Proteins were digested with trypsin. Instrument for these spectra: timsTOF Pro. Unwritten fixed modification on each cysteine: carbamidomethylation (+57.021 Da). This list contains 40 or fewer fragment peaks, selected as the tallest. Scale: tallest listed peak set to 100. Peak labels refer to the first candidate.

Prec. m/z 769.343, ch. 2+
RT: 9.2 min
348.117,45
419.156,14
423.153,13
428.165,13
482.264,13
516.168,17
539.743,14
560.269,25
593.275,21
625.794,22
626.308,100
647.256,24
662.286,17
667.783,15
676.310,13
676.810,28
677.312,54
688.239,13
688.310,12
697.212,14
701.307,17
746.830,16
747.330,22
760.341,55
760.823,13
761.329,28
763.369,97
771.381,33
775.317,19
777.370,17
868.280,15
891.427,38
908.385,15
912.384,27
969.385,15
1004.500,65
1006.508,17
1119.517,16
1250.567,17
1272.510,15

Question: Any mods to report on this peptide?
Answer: The answer is no.

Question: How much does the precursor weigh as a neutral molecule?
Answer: Computed: 1536.671 Da. Method: (m/z − 1.00728) × 2.

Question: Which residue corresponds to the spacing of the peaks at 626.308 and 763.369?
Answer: The gap equals 137.061 and corresponds to histidine (H), which has a residue mass of 137.059.

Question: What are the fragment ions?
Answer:
| m/z | ion |
|---|---|
| 482.26 | y4 |
| 626.31 | y6 |
| 763.37 | y7 |
| 891.43 | y8 |
| 1004.50 | y9 |
| 1119.52 | y10 |
| 560.27 | y10++ |
| 1250.57 | y11 |
| 625.79 | y11++ |
| 676.31 | y12++ |
| 419.16 | b4 |
| 647.26 | b6 |
| 775.32 | b7 |
| 912.38 | b8 |
| 969.39 | b9 |
| 516.17 | b5-H2O |
| 1272.51 | b12-H2O |
| 747.33 | a7 |
| 760.34 | precursor-H2O++ |
| 760.82 | precursor-NH3++ |
| 348.12 | TMD internal |

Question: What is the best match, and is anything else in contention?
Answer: GETMDLQHGSSFTK [99%]

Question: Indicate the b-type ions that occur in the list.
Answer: b4, b6, b7, b8 and b9.

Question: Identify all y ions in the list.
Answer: y4, y6, y7, y8, y9, y10, y11 and y12.

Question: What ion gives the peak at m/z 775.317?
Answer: Peak at m/z 775.317, assigned b7: the first 7 residues (GETMDLQ), charge 1+.

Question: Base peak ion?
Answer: That peak, m/z 626.308, is y6: the last 6 residues (GSSFTK), charge 1+.